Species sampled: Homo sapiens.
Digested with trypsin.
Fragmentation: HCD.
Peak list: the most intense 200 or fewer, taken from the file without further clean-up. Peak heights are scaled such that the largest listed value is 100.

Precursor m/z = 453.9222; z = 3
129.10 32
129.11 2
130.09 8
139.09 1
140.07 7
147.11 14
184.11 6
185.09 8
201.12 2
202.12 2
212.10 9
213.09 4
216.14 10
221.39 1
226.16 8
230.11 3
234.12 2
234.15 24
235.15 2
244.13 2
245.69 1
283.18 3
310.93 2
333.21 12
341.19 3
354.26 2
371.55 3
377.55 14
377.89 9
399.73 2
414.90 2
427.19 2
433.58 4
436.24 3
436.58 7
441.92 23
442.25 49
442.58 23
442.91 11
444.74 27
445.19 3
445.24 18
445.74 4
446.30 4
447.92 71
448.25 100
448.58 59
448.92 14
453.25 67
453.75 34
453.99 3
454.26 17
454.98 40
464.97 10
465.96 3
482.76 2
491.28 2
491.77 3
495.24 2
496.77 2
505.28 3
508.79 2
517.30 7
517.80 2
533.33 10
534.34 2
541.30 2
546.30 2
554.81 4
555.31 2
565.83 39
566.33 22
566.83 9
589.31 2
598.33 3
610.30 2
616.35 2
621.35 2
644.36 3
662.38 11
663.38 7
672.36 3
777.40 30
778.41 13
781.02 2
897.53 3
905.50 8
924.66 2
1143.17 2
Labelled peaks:
m/z 147.11: y1 +K
m/z 234.15: y2 +S
m/z 333.21: y3 +V
m/z 446.30: y4 +L
m/z 533.33: y5 +S
m/z 662.38: y6 +E
m/z 777.40: y7 +D
m/z 905.50: y8 +K
m/z 517.30: y9 2+ +K
m/z 565.83: y10 2+ +P
m/z 377.55: y10 3+
m/z 616.35: y11 2+ +T
m/z 230.11: b2 +QT
m/z 129.10: y1-H2O
m/z 130.09: y1-NH3
m/z 216.14: y2-H2O
m/z 644.36: y6-H2O
m/z 444.74: y8-NH3 2+
m/z 508.79: y9-NH3 2+
m/z 212.10: b2-H2O
m/z 213.09: b2-NH3
m/z 283.18: b5-H2O 2+
m/z 341.19: b6-NH3 2+
m/z 505.28: b9-H2O 2+
m/z 554.81: b10-H2O 2+
m/z 598.33: b11-H2O 2+
m/z 202.12: a2
m/z 447.92: p-H2O 3+
m/z 448.25: p-NH3 3+
m/z 201.12: int. SL
m/z 226.16: int. PK
m/z 244.13: int. KD
m/z 235.15: y2 M+1
m/z 377.89: y10 3+ M+1
m/z 445.24: y8-NH3 2+ M+1
m/z 445.74: y8-NH3 2+ M+2
m/z 448.58: p-NH3 3+ M+1
m/z 448.92: p-NH3 3+ M+2
m/z 517.80: y9 2+ M+1
m/z 534.34: y5 M+1
m/z 555.31: b10-H2O 2+ M+1
m/z 566.33: y10 2+ M+1
m/z 566.83: y10 2+ M+2
m/z 663.38: y6 M+1
m/z 778.41: y7 M+1
Suggested sequence: QTPKKDESLVSK
Est. probability: 0.99
PTMs: none
Elemental formula: C58H102N16O21
Matched intensity: 63%
Bond coverage: 11 of 11
From protein: Nucleoporin NUP35 (NUP35, Q8NFH5)
Protein positions: 307-318
Taxon: Homo sapiens
Neutral mass: 1358.745 Da
Residues the ladder does not order: none